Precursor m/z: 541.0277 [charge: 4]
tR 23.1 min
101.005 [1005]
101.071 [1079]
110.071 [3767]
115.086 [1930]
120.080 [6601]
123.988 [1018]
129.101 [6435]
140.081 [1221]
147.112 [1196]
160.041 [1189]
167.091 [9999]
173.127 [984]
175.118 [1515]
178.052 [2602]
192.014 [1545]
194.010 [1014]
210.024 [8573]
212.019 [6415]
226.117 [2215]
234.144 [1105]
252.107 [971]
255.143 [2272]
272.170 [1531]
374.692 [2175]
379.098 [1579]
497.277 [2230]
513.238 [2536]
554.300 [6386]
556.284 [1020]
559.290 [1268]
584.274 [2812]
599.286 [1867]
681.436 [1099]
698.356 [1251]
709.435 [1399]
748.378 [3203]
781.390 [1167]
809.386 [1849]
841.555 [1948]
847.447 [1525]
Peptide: QGSTRAPQFAGGGVVH(+57.02)GPQPR (0.40)
Precursor neutral mass: 2160.082 Da
Fragment assignments:
101.005 [1005] "unassigned"
101.071 [1079] "a1"
110.071 [3767] "Imm-H"
115.086 [1930] "unassigned"
120.080 [6601] "Imm-F"
123.988 [1018] "unassigned"
129.101 [6435] "unassigned"
140.081 [1221] "unassigned"
147.112 [1196] "unassigned"
160.041 [1189] "unassigned"
167.091 [9999] "unassigned"
173.127 [984] "unassigned"
175.118 [1515] "y1"
178.052 [2602] "unassigned"
192.014 [1545] "unassigned"
194.010 [1014] "unassigned"
210.024 [8573] "unassigned"
212.019 [6415] "unassigned"
226.117 [2215] "int(PQ)"
234.144 [1105] "unassigned"
252.107 [971] "int(H(+57.02)G)"
255.143 [2272] "y2-NH3"
272.170 [1531] "y2"
374.692 [2175] "y6^2"
379.098 [1579] "unassigned"
497.277 [2230] "y4"
513.238 [2536] "b5-NH3"
554.300 [6386] "y5"
556.284 [1020] "unassigned"
559.290 [1268] "y11^2"
584.274 [2812] "b6-NH3"
599.286 [1867] "b13-H2O^2"
681.436 [1099] "unassigned"
698.356 [1251] "b7"
709.435 [1399] "unassigned"
748.378 [3203] "y6"
781.390 [1167] "unassigned"
809.386 [1849] "b8-NH3"
841.555 [1948] "unassigned"
847.447 [1525] "y7"

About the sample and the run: Organism: Streptomyces coelicolor A3(2). Sample details: strain: A3(2); material: 70S ribosome fraction; genotype: wild type; treatment: untreated. The digestion used trypsin. Setup: Q Exactive, HCD.